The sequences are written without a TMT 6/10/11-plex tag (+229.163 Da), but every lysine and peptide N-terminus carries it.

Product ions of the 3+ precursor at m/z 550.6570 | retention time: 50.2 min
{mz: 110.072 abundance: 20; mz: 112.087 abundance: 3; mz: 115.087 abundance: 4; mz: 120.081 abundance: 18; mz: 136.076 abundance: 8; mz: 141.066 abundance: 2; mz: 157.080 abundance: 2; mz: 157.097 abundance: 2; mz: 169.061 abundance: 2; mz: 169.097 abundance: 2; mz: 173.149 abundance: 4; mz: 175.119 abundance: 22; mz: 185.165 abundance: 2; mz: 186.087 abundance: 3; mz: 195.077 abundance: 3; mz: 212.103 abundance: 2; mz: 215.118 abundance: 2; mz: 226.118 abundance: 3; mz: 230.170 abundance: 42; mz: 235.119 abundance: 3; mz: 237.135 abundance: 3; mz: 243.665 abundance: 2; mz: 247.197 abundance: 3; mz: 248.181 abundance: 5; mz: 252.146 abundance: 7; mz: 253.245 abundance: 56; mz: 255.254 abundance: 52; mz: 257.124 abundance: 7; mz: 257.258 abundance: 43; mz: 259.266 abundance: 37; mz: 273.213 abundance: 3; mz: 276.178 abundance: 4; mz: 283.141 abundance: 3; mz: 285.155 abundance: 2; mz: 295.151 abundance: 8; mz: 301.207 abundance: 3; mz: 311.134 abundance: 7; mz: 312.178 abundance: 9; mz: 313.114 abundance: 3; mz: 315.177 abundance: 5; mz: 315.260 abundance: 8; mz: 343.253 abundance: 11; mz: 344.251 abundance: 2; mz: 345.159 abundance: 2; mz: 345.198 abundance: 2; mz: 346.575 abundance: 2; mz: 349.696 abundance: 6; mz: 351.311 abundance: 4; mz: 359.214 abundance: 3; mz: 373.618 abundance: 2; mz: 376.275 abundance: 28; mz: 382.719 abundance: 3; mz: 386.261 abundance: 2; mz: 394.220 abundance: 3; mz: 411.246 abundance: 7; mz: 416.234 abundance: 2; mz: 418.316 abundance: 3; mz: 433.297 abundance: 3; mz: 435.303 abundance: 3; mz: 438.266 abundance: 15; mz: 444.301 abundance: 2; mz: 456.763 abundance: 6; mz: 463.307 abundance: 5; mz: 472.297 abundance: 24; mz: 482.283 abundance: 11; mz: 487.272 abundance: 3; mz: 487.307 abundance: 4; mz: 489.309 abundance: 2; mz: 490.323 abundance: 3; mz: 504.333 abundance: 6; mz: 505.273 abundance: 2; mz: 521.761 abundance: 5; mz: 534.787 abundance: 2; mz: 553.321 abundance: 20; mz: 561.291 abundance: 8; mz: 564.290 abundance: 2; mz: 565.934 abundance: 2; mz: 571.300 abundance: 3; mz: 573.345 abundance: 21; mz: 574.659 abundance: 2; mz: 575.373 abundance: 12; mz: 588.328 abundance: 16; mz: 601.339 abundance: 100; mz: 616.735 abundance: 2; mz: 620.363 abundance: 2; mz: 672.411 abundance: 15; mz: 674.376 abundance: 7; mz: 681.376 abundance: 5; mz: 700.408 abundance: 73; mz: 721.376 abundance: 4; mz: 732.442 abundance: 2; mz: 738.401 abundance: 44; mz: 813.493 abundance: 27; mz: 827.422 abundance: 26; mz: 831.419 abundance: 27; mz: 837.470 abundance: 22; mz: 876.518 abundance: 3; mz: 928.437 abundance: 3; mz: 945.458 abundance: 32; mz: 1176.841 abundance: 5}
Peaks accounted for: 175.119 = y1 | 312.178 = y2 | 411.246 = y3 | 482.283 = y4 | 553.321 = y5 | 681.376 = y6 | 738.401 = y7 | 837.470 = y8 | 343.253 = b1 | 472.297 = b2 | 601.339 = b3 | 700.408 = b4 | 813.493 = b5 | 295.151 = y2-17 | 394.220 = y3-17 | 721.376 = y7-17 | 315.260 = a1 | 444.301 = a2 | 573.345 = a3 | 672.411 = a4 | 157.097 = int VG | 186.087 = int GQ | 237.135 = int VH | 257.124 = int GQA | 285.155 = int VGQ | 110.072 = imm(H) | 112.087 = imm(R-17) | 230.170 = whole tag
Candidate peptides:
#1 IEEVIVGQAAVHR (99%)
Modifications: only the fixed ones
Chemical formula: C70[13C]4H125N20[15N]O21
Mass error: +1.7 ppm
Cleavages seen: 12 of 12
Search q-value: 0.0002
Source protein: IAA-amino acid hydrolase ILR1-like 1 (KIW84_045961, A0A9D5AXY2)
Taxon: Pisum sativum
Observed mass: 1648.949 Da
Order not shown by the fragments: none

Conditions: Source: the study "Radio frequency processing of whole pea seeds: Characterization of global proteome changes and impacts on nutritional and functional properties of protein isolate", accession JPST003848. Sample source (organism): Lathyrus oleraceus subsp. oleraceus. Sample conditions: material: seed protein isolate. The proteins were cleaved with trypsin. MS used: Q Exactive.